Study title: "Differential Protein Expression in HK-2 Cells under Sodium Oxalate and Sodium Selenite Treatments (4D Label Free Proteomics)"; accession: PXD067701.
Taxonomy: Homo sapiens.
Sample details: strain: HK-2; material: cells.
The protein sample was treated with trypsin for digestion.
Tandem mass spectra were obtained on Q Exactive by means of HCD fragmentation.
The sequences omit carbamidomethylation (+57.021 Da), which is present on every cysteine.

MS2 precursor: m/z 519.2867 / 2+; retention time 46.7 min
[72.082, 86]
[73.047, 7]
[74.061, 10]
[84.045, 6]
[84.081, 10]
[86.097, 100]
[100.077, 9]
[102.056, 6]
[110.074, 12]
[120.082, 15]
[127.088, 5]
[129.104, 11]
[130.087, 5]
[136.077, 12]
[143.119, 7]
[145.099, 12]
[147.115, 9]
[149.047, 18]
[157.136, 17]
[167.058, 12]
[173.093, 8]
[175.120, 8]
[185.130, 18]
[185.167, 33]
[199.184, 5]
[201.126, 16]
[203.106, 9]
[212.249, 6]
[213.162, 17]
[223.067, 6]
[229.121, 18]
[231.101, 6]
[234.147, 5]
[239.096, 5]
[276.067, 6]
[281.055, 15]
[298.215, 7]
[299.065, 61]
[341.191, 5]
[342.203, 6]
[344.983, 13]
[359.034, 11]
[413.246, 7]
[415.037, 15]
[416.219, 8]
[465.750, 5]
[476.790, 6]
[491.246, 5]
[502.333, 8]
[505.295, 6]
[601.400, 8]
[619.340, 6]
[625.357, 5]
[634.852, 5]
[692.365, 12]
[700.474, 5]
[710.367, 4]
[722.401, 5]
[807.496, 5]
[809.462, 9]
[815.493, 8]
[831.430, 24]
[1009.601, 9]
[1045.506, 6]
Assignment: VEVDLFTSK
Probability: 0.45
Precursor neutral mass: 1036.559 Da
What each peak is: 72.082 is V immonium, 74.061 is T immonium, 84.045 is E-H2O immonium, 84.081 is K-NH3 immonium, 86.097 is L/I immonium, 102.056 is E immonium, 120.082 is F immonium, 130.087 is y1-NH3+, 147.115 is y1+, 201.126 is a2+, 229.121 is b2+, 234.147 is y2+, 692.365 is y6-H2O+, 710.367 is y6+